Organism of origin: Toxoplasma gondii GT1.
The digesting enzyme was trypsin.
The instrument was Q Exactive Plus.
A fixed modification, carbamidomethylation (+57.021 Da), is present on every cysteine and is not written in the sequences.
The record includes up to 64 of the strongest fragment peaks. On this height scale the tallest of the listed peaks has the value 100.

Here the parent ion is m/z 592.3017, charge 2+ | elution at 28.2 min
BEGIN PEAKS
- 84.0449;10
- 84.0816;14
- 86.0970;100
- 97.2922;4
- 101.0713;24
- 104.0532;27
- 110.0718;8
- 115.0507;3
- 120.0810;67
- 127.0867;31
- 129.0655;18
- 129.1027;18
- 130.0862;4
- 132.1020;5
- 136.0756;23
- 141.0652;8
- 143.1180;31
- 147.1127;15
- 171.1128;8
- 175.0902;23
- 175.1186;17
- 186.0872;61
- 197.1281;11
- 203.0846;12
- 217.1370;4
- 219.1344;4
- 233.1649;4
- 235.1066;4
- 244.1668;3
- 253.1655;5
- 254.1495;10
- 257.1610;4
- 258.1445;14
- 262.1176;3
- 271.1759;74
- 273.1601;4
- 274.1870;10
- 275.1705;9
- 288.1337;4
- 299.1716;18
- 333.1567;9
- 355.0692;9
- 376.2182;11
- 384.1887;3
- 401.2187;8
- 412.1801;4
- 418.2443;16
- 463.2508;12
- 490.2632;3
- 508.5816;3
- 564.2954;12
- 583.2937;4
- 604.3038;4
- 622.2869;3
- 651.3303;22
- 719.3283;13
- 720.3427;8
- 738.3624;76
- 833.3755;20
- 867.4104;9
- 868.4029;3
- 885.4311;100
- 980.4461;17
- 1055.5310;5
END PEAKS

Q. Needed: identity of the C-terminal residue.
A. It is lysine (K).

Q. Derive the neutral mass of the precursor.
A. From (m/z − 1.00728) × 2 we get 1182.589 Da.

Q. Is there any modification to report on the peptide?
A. No modifications to list.

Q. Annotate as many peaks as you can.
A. y1 +K = 147.1127; y2 +Q = 275.1705; y3 +T = 376.2182; y4 +S = 463.2508; y5 +T = 564.2954; y6 +S = 651.3303; y7 +S = 738.3624; y8 +F = 885.4311; y10 +GL = 1055.5310; b2 +GA = 129.0655; b3 +G = 186.0872; b4 +L = 299.1716; y1-H2O = 129.1027; y1-NH3 = 130.0862; y2-H2O = 257.1610; y2-NH3 = 258.1445; y8-NH3 = 868.4029; a2 = 101.0713; a4 = 271.1759; prec-H2O(2+) = 583.2937; int. GL-CO = 143.1180; int. GL = 171.1128; int. FS = 235.1066; imm Q-NH3 = 84.0449; imm K-NH3 = 84.0816; imm L/I = 86.0970; imm F = 120.0810

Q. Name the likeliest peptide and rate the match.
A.
* GAGLFSSTSTQK (prob. 99%)
Looks chimeric with: AMFNDNSEVR [z=2] - y1 = 175.1186; b2 = 203.0846; y2 = 274.1870; y4 = 490.2632; y5 = 604.3038; y6 = 719.3283; y7 = 833.3755; y8 = 980.4461